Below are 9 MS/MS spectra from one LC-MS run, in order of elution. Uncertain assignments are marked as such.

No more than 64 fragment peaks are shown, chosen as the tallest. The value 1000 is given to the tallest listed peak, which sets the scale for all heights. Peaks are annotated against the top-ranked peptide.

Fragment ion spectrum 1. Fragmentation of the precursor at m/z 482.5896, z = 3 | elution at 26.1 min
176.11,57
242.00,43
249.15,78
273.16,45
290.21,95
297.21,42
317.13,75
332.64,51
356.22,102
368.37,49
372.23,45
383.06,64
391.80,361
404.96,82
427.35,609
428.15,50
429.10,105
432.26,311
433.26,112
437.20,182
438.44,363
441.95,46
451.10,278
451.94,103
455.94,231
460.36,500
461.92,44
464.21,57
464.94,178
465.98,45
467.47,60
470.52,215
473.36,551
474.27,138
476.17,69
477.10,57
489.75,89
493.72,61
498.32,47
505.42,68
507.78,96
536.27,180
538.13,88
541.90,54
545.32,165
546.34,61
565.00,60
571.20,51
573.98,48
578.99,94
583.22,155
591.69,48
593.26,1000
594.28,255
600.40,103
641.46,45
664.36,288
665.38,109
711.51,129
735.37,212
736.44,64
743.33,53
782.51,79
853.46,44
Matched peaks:
- 290.21: y2
- 437.20: y3
- 536.27: y4
- 593.26: y5
- 297.21: y5^2
- 664.36: y6
- 332.64: y6^2
- 735.37: y7
- 368.37: y7^2
- 432.26: y8^2
- 711.51: b6
- 356.22: b6^2
- 782.51: b7
- 391.80: b7^2
- 853.46: b8
- 427.35: b8^2
- 455.94: b9^2
- 505.42: b10^2
- 578.99: b11^2
- 273.16: y2-NH3
- 594.28: y5 M+1
- 665.38: y6 M+1
- 736.44: y7 M+1
Proposed sequence: RALEIQAAGVM(ox)DR, probability 0.99
Backbone bonds with an ion: 7 of 12 | Precursor neutral mass: 1444.747 Da | Order not fixed by the main ion series: R1-I5, D12-R13

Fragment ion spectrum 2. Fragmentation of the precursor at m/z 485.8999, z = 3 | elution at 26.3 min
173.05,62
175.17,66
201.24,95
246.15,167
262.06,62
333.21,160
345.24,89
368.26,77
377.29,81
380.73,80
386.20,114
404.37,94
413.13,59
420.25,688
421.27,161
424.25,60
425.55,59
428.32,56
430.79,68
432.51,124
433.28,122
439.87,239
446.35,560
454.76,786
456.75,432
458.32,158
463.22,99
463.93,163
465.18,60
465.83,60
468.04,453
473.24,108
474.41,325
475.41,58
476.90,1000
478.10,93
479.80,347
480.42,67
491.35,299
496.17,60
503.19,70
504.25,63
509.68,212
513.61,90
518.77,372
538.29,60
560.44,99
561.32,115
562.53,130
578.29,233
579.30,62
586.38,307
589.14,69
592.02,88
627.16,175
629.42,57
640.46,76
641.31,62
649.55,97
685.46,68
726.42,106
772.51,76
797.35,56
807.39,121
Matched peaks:
- 333.21: y3
- 420.25: y4
- 491.35: y5
- 246.15: y5^2
- 578.29: y6
- 807.39: b7
- 404.37: b7^2
- 439.87: b8^2
- 518.77: b10^2
- 562.53: b11^2
- 473.24: y5-H2O
- 561.32: y6-NH3
- 380.73: y8-H2O^2
- 474.41: b9-H2O^2
- 421.27: y4 M+1
Proposed sequence: SDRFTAEASASASR, probability 0.99
Backbone bonds with an ion: 5 of 13 | Precursor neutral mass: 1454.678 Da | Order not fixed by the main ion series: S1-E7, A12-R14

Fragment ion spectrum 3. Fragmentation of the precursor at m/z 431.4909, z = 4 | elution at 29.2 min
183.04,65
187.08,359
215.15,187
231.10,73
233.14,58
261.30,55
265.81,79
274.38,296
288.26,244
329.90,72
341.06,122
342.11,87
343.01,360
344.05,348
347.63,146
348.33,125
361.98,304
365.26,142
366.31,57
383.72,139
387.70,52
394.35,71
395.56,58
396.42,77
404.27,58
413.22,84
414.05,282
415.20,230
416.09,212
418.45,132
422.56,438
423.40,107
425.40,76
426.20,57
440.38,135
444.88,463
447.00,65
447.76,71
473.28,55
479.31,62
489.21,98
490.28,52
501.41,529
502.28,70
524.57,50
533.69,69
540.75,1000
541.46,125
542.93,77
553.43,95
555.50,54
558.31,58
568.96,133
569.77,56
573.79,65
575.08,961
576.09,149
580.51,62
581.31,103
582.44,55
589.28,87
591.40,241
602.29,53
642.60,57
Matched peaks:
- 341.06: y3
- 440.38: y4
- 394.35: y7^2
- 444.88: y8^2
- 501.41: y9^2
- 575.08: y10^2
- 383.72: y10^3
- 365.26: b3
- 288.26: b5^2
- 361.98: b6^2
- 418.45: b7^2
- 568.96: b10^2
Proposed sequence: KHVPIFITEAM(ox)VGHK, probability 0.99
Backbone bonds with an ion: 8 of 14 | Precursor neutral mass: 1721.934 Da | Order not fixed by the main ion series: K1-V3, P4-I5, E9-A10, G13-K15

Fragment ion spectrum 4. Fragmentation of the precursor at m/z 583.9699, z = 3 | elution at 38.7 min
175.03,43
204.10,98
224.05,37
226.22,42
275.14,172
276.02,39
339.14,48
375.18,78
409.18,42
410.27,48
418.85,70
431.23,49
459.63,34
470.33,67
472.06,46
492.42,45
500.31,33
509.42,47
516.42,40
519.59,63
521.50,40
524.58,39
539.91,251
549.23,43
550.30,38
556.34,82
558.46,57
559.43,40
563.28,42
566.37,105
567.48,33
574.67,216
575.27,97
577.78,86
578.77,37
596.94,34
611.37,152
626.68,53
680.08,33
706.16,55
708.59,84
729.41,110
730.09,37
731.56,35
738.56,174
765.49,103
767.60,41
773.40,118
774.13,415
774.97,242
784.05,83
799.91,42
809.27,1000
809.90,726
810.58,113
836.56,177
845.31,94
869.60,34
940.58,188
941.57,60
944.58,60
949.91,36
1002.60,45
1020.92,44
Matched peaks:
- 204.10: y2
- 275.14: y3
- 566.37: b5
- 431.23: b8^2
- 738.56: b14^2
- 774.13: b15^2
- 809.27: b16^2
- 729.41: b14-H2O^2
- 567.48: b5 M+1
Proposed sequence: LHDSITGHVSVETVAAN, probability 0.75
Precursor neutral mass: 1748.888 Da

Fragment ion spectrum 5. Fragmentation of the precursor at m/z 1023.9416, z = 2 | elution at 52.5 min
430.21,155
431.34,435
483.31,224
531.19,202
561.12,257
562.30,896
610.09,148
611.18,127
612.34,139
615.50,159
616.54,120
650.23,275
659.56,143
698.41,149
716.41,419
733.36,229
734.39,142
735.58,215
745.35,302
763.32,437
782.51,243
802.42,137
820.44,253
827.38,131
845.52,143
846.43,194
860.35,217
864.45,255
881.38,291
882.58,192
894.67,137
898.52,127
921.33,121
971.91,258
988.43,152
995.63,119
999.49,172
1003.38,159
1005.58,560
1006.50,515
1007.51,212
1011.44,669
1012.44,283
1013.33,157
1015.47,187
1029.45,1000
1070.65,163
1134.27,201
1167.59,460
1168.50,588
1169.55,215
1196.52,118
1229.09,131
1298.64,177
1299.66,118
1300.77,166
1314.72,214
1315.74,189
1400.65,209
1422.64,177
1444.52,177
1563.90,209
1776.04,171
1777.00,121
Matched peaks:
- 782.51: y7
- 1011.44: y9
- 1167.59: y11
- 1314.72: y12
- 733.36: b7
- 430.21: y4-NH3
- 716.41: b7-NH3
- 734.39: b7 M+1
- 1012.44: y9 M+1
- 1315.74: y12 M+1
Proposed sequence: NVDGTFVM(ox)GVNDGDYDNAK, probability 0.90
Backbone bonds with an ion: 4 of 18 | Precursor neutral mass: 2045.869 Da | Order not fixed by the main ion series: N1-V7, G9-V10, N11-D12, G13-K19

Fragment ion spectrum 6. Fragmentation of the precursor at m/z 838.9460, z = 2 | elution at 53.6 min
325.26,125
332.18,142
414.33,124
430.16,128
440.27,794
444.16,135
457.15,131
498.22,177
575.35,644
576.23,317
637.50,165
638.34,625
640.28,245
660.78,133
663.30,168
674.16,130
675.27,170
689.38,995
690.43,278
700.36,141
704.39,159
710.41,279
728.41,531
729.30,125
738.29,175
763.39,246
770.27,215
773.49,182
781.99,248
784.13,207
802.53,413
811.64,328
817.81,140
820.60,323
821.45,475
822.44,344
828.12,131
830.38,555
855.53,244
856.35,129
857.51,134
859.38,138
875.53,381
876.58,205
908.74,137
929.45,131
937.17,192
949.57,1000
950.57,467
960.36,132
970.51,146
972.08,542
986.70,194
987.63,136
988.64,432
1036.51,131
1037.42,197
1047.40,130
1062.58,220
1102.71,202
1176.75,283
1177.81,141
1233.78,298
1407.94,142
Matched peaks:
- 575.35: y5
- 689.38: y6
- 802.53: y7
- 949.57: y8
- 1062.58: y9
- 1176.75: y11
- 1233.78: y12
- 704.39: y14^2
- 444.16: b5
- 728.41: b9
- 875.53: b10
- 988.64: b11
- 1102.71: b12
- 710.41: b9-H2O
- 857.51: b10-H2O
- 970.51: b11-H2O
- 830.38: p-H2O^2
- 576.23: y5 M+1
- 690.43: y6 M+1
- 729.30: b9 M+1
- 876.58: b10 M+1
- 950.57: y8 M+1
- 1177.81: y11 M+1
Proposed sequence: GIVSSGGGIFINPTTEK, probability 0.99
Backbone bonds with an ion: 8 of 16 | Precursor neutral mass: 1675.877 Da | Order not fixed by the main ion series: G1-V3, P13-K17

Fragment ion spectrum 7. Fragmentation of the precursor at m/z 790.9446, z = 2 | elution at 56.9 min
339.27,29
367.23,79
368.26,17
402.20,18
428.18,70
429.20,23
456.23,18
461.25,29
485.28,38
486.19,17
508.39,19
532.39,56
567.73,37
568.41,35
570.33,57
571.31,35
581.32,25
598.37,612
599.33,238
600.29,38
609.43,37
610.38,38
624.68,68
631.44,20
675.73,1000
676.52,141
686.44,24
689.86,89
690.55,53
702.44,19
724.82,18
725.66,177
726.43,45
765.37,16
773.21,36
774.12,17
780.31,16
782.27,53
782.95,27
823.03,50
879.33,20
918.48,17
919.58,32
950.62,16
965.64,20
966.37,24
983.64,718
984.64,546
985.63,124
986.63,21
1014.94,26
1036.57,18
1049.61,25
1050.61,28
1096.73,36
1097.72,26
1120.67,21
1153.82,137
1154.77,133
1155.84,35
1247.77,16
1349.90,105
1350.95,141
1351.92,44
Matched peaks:
- 461.25: y4
- 532.39: y5
- 631.44: y6
- 702.44: y7
- 983.64: y10
- 1096.73: y11
- 1153.82: y12
- 1349.90: y14
- 675.73: y14^2
- 428.18: b4
- 485.28: b5
- 598.37: b6
- 950.62: b10
- 1049.61: b11
- 1120.67: b12
- 965.64: y10-H2O
- 581.32: b6-NH3
- 570.33: a6
- 429.20: b4 M+1
- 599.33: b6 M+1
- 984.64: y10 M+1
- 1097.72: y11 M+1
Proposed sequence: AC(cam)PVGIPLAAVATVNK, probability 0.99
Backbone bonds with an ion: 8 of 15 | Precursor neutral mass: 1579.875 Da | Order not fixed by the main ion series: A1-C2, P3-V4, P7-A9, T13-K16

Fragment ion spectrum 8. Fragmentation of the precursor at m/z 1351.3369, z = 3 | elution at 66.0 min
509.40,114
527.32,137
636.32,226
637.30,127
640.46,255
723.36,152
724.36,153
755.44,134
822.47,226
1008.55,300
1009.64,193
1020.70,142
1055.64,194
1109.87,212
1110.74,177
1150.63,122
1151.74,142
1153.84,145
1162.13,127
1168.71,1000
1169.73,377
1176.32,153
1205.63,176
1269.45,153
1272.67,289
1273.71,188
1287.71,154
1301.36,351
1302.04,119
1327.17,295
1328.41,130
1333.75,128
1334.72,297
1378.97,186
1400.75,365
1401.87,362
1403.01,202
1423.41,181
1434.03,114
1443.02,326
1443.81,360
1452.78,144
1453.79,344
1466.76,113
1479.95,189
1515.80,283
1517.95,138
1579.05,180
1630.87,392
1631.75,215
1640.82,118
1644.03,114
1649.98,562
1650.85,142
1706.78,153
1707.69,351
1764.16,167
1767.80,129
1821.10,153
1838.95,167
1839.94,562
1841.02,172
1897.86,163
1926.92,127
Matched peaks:
- 636.32: y6
- 723.36: y7
- 822.47: y8
- 1008.55: y10
- 1272.67: y12
- 1400.75: y14
- 1515.80: y15
- 1630.87: y16
- 1767.80: y17
- 1838.95: y18
- 1205.63: y24^2
- 1443.02: y28^2
- 1706.78: y33^2
- 527.32: b5
- 640.46: b6
- 755.44: b7
- 1055.64: b10
- 1168.71: b11
- 1378.97: b13
- 1479.95: b14
- 1269.45: b24^2
- 509.40: b5-H2O
- 1150.63: b11-H2O
- 1151.74: b11-NH3
- 1009.64: y10 M+1
- 1169.73: b11 M+1
- 1273.71: y12 M+1
- 1401.87: y14 M+1
- 1631.75: y16 M+1
Proposed sequence: SVQVLIDGDKLPITYGAQDISAHDDGAYTGEVSGTMLSK, probability 0.99
Backbone bonds with an ion: 18 of 38 | Precursor neutral mass: 4050.989 Da | Order not fixed by the main ion series: S1-L5, G8-K10, P12-I13, G16-S21, G26-A27, Y28-T29, G30-E31, G34-K39

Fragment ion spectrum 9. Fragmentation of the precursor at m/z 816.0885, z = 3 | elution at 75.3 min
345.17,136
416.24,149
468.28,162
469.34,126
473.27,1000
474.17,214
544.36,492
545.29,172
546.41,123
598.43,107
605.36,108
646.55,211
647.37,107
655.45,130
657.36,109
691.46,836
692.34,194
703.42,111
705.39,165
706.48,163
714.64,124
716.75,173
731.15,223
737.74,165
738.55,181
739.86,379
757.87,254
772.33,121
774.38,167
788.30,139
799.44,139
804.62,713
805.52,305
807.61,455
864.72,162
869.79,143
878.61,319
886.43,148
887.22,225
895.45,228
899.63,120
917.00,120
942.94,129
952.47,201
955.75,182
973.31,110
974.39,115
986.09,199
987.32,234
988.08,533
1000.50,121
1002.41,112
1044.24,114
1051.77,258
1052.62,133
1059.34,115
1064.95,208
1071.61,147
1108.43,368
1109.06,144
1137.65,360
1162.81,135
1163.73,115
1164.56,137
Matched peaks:
- 416.24: y4
- 473.27: y5
- 544.36: y6
- 691.46: y7
- 804.62: y8
- 1162.81: y12
- 655.45: y13^2
- 1137.65: b10
- 772.33: b14^2
- 878.61: b16^2
- 1051.77: b20^2
- 1108.43: b21^2
- 345.17: y3 or b3-NH3
- 474.17: y5 M+1
- 545.29: y6 M+1
- 692.34: y7 M+1
- 805.52: y8 M+1
- 1163.73: y12 M+1
Proposed sequence: FVDEEHGPIIFSGDVLFAGAIGR, probability 0.99
Backbone bonds with an ion: 10 of 22 | Precursor neutral mass: 2445.244 Da | Order not fixed by the main ion series: F1-I10, S12-D14, G22-R23

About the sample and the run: This sample is of Cutibacterium granulosum DSM 20700 origin. Protein cleavage by trypsin. The fragmentation method was CID, and the measurements were made on Orbitrap Fusion Lumos. Low-resolution MS/MS; allow 0.5 m/z on fragment masses.